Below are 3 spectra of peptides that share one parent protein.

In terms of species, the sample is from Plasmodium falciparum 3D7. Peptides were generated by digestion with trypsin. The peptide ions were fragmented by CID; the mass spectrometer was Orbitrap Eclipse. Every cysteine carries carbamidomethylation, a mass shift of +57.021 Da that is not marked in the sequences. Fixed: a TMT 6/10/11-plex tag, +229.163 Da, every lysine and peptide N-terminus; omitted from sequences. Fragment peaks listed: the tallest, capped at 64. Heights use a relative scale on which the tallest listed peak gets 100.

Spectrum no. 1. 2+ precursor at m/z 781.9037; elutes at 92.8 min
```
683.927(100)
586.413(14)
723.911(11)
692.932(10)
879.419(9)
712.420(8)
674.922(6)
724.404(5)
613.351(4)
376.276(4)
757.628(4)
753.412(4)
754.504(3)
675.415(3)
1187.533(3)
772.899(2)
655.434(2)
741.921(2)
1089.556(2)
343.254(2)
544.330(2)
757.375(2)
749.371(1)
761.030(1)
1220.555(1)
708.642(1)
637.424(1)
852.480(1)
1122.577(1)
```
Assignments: 376.276 [y1 +K], 586.413 [y3 +PL], 753.412 [y4 +S(ph)], 852.480 [y5 +V], 1220.555 [y8 +SNS(ph)], 343.254 [b1 +I], 544.330 [b3 +SN], 1187.533 [b8], 655.434 [y4-H3PO4], 754.504 [y5-H3PO4], 1122.577 [y8-H3PO4], 613.351 [b4-H3PO4], 712.420 [b5-H3PO4], 879.419 [b6-H3PO4], 1089.556 [b8-H3PO4], 772.899 [precursor-H2O^2]
Peptide candidates:
1) ISNS(ph)VS(ph)PLK (confident, 98%)

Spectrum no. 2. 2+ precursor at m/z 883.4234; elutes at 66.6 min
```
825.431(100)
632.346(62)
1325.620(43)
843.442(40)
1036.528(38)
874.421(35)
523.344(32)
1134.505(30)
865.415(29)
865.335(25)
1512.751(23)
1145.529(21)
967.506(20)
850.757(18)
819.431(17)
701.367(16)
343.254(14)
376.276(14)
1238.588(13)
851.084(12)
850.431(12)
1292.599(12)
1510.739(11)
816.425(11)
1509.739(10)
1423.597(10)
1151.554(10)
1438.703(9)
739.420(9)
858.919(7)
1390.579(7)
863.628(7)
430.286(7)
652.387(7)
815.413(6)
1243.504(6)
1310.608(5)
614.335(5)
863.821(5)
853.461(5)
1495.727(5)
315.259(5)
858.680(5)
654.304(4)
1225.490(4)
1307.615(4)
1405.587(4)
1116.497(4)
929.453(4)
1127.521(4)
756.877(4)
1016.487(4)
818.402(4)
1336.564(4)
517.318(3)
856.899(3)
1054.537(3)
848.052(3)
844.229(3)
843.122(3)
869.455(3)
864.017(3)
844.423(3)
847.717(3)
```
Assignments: 376.276 [y1 +K], 523.344 [y2 +F], 652.387 [y3 +E], 739.420 [y4 +S], 853.461 [y5 +N], 967.506 [y6 +N], 1134.505 [y7 +S(ph)], 1336.564 [y9 +SD], 1423.597 [y10 +S], 343.254 [b1 +I], 430.286 [b2 +S], 517.318 [b3 +S], 632.346 [b4 +D], 1243.504 [b9], 1390.579 [b10 +F], 1036.528 [y7-H3PO4], 1116.497 [y7-H2O], 1151.554 [y8-H3PO4], 1238.588 [y9-H3PO4], 1325.620 [y10-H3PO4], 1405.587 [y10-H2O], 614.335 [b4-H2O], 701.367 [b5-H3PO4], 815.413 [b6-H3PO4], 929.453 [b7-H3PO4], 1016.487 [b8-H3PO4], 1145.529 [b9-H3PO4], 1225.490 [b9-H2O], 1292.599 [b10-H3PO4], 315.259 [a1], 874.421 [precursor-H2O^2]
Peptide candidates:
1) ISSDS(ph)NNSEFK (confident, 99%)

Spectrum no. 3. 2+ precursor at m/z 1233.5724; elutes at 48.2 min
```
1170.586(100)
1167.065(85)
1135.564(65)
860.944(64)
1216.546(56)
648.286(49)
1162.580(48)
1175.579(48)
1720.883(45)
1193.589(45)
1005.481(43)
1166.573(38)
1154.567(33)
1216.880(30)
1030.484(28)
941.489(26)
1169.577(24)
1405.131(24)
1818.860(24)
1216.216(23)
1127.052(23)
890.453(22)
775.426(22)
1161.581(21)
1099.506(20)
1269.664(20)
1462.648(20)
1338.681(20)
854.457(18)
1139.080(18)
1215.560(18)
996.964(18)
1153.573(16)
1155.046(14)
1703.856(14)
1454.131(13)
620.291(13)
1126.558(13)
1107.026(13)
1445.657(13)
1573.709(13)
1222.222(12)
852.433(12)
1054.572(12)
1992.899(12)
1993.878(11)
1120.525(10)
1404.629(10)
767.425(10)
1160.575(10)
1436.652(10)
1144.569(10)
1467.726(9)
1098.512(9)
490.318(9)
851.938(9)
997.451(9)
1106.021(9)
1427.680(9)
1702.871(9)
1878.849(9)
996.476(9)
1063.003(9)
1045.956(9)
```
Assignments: 490.318 [y2 +NK], 767.425 [y4 +YN], 854.457 [y5 +S], 941.489 [y6 +S], 1054.572 [y7 +L], 1269.664 [y9 +NT], 1436.652 [y10 +S(ph)], 1818.860 [y13 +PRE], 648.286 [b3 +ECE], 1030.484 [b6 +PRE], 1338.681 [y10-H3PO4], 1467.726 [y11-H3PO4], 1720.883 [y13-H3PO4], 860.944 [y13-H3PO4^2], 1005.481 [y15-H3PO4^2], 1099.506 [b7-H3PO4], 1427.680 [b10-H3PO4], 1878.849 [b14-H3PO4], 1992.899 [b15-H3PO4], 620.291 [a3]
Peptide candidates:
1) ECEPRES(ph)NTLSSYNNK (fairly confident, 95%)

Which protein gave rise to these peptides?
NE-rich protein (PF3D7_0723800, Q8IBL5).